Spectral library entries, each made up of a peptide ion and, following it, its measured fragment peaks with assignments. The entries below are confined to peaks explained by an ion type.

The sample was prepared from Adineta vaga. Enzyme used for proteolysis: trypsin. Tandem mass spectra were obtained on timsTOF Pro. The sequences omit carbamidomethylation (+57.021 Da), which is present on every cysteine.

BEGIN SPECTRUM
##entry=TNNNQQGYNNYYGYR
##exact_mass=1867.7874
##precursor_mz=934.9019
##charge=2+
质荷比,相对强度,归属
216.096,0.10,b2
338.187,0.09,y2
395.205,0.79,y3
444.185,0.38,b4
485.211,0.08,int(NNQQ)
555.220,0.14,b5-NH3
558.268,0.77,y4
572.243,0.56,b5
683.280,0.36,b6-NH3
700.302,0.57,b6
721.336,0.70,y5
740.292,0.32,b7-NH3
757.317,0.09,b7
827.355,0.16,y13^2+
827.857,0.21,y13^2+ iso1
835.375,0.41,y6
903.364,0.22,b8-NH3
920.381,0.27,b8
926.387,1.00,parent-NH3^2+
949.416,0.72,y7
1131.449,0.08,b10-NH3
1152.497,0.15,y9-NH3
1169.510,0.43,y9
1297.552,0.29,y10
1425.625,0.17,y11
END SPECTRUM
Posterior probability: 0.99

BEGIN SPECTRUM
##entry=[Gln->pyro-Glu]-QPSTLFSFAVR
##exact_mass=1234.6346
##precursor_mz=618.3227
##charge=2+
质荷比,相对强度,归属
181.098,0.02,a2
209.096,0.02,b2
274.188,0.03,y2
296.123,0.02,b3
318.183,0.01,int(FAV)
328.200,0.01,y3-NH3
348.192,0.01,int(LFS)
369.178,0.04,a4
379.162,0.20,b4-H2O
397.175,0.14,b4
453.216,0.01,int(FSFA)
482.260,0.05,a5
492.247,0.13,b5-H2O
492.293,0.07,y4
510.254,0.04,b5
562.301,0.02,y5-NH3
579.327,0.50,y5
639.324,0.01,b6-H2O
657.329,0.02,b6
708.383,0.05,y6-H2O
726.339,0.02,b7-H2O
726.394,1.00,y6
839.477,0.31,y7
940.518,0.03,y8
941.530,0.04,y8 iso1
1009.543,0.01,y9-H2O
1027.556,0.07,y9
END SPECTRUM
Posterior probability: 0.99

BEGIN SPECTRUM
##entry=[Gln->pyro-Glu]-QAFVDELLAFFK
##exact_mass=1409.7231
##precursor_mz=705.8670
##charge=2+
质荷比,相对强度,归属
294.180,0.16,y2
330.145,0.25,b3
424.221,0.16,y3-NH3
429.217,0.17,b4
441.248,0.18,y3
512.290,0.19,y4
544.239,0.35,b5
738.457,0.30,y6
849.501,0.12,y7-H2O
867.501,0.23,y7
982.526,1.00,y8
1081.595,0.39,y9
END SPECTRUM
Posterior probability: 0.99

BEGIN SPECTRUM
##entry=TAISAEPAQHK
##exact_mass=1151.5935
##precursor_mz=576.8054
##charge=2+
质荷比,相对强度,归属
412.234,0.12,y3
567.801,0.09,parent-H2O^2+
568.294,0.13,parent-NH3^2+
580.321,0.79,y5
709.365,0.19,y6
780.397,0.32,y7
850.414,0.10,y8-NH3
867.432,1.00,y8
END SPECTRUM
Posterior probability: 0.98